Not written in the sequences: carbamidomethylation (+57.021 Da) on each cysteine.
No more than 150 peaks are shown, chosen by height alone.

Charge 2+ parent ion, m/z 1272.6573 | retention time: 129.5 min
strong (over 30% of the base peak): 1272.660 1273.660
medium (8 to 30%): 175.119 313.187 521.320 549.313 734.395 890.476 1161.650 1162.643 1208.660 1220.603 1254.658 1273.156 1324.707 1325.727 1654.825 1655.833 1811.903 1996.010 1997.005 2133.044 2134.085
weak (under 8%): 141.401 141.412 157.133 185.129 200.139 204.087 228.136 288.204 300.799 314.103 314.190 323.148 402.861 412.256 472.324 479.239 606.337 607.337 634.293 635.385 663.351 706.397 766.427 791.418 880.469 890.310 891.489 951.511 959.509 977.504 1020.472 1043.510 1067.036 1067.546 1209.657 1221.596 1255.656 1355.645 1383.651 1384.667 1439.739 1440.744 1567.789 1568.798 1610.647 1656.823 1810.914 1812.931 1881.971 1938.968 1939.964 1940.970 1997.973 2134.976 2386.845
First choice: AIQVHGGAGVSQDYPLANMYAIIR, near certain, 99%
PTMs: none; Error: +1.8 ppm; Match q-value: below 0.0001
Identified fragments: [(175.12, "y1"), (288.20, "y2"), (472.32, "y4"), (635.39, "y5"), (766.43, "y6"), (880.47, "y7"), (951.51, "y8"), (1161.65, "y10"), (1324.71, "y11"), (1439.74, "y12"), (1567.79, "y13"), (1654.83, "y14"), (1810.91, "y16"), (1881.97, "y17"), (1938.97, "y18"), (1996.01, "y19"), (2133.04, "y20"), (1067.04, "y20++"), (185.13, "b2"), (313.19, "b3"), (412.26, "b4"), (549.31, "b5"), (606.34, "b6"), (663.35, "b7"), (734.40, "b8"), (791.42, "b9"), (890.48, "b10"), (977.50, "b11"), (1220.60, "b13"), (1383.65, "b14"), (959.51, "b11-H2O"), (157.13, "a2"), (521.32, "a5"), (706.40, "a8"), (1272.66, "prec++"), (200.14, "internal QV-CO"), (228.14, "internal QV"), (323.15, "internal HGGA"), (314.19, "b3 iso1"), (607.34, "b6 iso1"), (1067.55, "y20++ iso1"), (1162.64, "y10 iso1"), (1273.16, "prec++ iso1"), (1273.66, "prec++ iso2"), (1440.74, "y12 iso1"), (1568.80, "y13 iso1"), (1655.83, "y14 iso1"), (1656.82, "y14 iso2"), (1811.90, "y16 iso1"), (1939.96, "y18 iso1"), (1940.97, "y18 iso2"), (1997.01, "y19 iso1")]

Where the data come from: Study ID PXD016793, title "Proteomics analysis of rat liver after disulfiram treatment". Species of origin: Rattus norvegicus. The sample: strain: Sprague-Dawley; material: liver; treatment: disulfiram; dose: 100 mg/kg body weight; medium: standard diet; time: 12 weeks. Protease used: trypsin. Instrument used: Q Exactive. Fragmentation used: HCD.